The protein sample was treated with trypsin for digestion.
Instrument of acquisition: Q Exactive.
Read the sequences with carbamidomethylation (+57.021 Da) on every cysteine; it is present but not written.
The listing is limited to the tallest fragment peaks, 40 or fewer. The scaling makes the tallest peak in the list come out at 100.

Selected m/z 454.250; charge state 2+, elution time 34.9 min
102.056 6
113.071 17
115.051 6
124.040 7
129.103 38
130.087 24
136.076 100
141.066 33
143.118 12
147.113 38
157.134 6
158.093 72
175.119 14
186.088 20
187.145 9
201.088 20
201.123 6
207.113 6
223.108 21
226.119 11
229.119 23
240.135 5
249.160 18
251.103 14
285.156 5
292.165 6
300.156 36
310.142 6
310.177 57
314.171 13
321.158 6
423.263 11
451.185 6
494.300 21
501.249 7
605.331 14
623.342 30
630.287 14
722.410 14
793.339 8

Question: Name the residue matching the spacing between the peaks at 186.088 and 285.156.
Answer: Subtraction gives 99.068, which matches the residue mass of valine (V) (99.068).

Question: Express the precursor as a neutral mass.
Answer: Neutral mass = 2 × (m/z − 1.00728) = 906.485 Da.

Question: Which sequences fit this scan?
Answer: NAVEALYK, probability 0.99

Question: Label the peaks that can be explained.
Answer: 102.06 [imm(E)], 129.10 [y1-18], 130.09 [y1-17], 136.08 [imm(Y)], 147.11 [y1], 158.09 [a2], 186.09 [b2], 201.09 [int(EA)], 201.12 [int(VE-28)], 229.12 [int(VE)], 285.16 [b3], 292.17 [y2-18], 300.16 [int(AVE)], 310.18 [y2], 314.17 [int(EAL)], 423.26 [y3], 494.30 [y4], 605.33 [y5-18], 623.34 [y5], 722.41 [y6]